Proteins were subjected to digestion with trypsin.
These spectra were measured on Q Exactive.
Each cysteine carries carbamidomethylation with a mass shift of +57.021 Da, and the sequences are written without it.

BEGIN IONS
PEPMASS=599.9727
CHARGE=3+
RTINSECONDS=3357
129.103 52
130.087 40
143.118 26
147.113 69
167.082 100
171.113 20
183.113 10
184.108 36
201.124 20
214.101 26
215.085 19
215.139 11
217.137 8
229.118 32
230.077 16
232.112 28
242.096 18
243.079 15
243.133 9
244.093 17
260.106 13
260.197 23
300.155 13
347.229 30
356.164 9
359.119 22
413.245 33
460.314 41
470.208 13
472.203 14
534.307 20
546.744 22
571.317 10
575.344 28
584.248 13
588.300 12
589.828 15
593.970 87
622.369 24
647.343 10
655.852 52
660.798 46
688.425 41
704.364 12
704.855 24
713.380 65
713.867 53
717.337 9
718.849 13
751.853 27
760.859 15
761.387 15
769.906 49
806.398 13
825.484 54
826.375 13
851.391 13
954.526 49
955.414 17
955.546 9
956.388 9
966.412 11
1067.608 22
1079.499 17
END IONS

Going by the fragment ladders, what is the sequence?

Charge 3+ and m/z 599.9727 put the neutral mass of the precursor at 1796.896 Da.

Reading from the C-terminal end, the y series starts at water plus a proton (19.018):
y1 147.113: +128.095 = K
y2 260.197: +113.084 = L/I
y3 347.229: +87.032 = S
y4 460.314: +113.085 = L/I
y5 575.344: +115.030 = D
y6 688.425: +113.081 = L/I
y7 825.484: +137.059 = H
y8 954.526: +129.042 = E
y9 1067.608: +113.082 = L/I
Mass difference, last y ion to MH+: 730.30 = a gap (residues unknown)

These steps get as far as {730.30}LEHLDLSLK, leaving the gaps open. Any L could be I.

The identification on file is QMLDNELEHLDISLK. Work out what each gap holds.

QMLDNE accounts for the 730.30 gap (calc. 730.296).
Calculated mass 1796.898 Da; observed 1796.896 Da.

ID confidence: 0.99
Ions assigned: 129.103 is y(1)-H2O+ | 130.087 is y(1)-NH3+ | 147.113 is y(1)+ | 183.113 is internal IS-H2O | 201.124 is internal IS | 215.139 is internal EL-CO | 229.118 is internal LD | 230.077 is internal DN | 232.112 is a(2)+ | 242.096 is b(2)-H2O+ | 243.079 is b(2)-NH3+ | 243.133 is internal EL | 244.093 is internal NE | 260.106 is b(2)+ | 260.197 is y(2)+ | 347.229 is y(3)+ | 356.164 is b(3)-NH3+ | 359.119 is internal DNE | 413.245 is y(7)++ | 460.314 is y(4)+ | 470.208 is b(4)-H2O+ | 472.203 is internal LDNE | 534.307 is y(9)++ | 546.744 is b(9)-H2O++ | 575.344 is y(5)+ | 584.248 is b(5)-H2O+ | 589.828 is y(10)-H2O++ | 593.970 is precursor-H2O+++ | 647.343 is y(11)-NH3++ | 655.852 is y(11)++ | 660.798 is b(11)-H2O++ | 688.425 is y(6)+ | 704.364 is y(12)-H2O++ | 704.855 is y(12)-NH3++ | 717.337 is b(12)-H2O++ | 760.859 is b(13)-H2O++ | 761.387 is y(13)-NH3++ | 769.906 is y(13)++ | 825.484 is y(7)+ | 954.526 is y(8)+ | 955.414 is b(8)-H2O+ | 1067.608 is y(9)+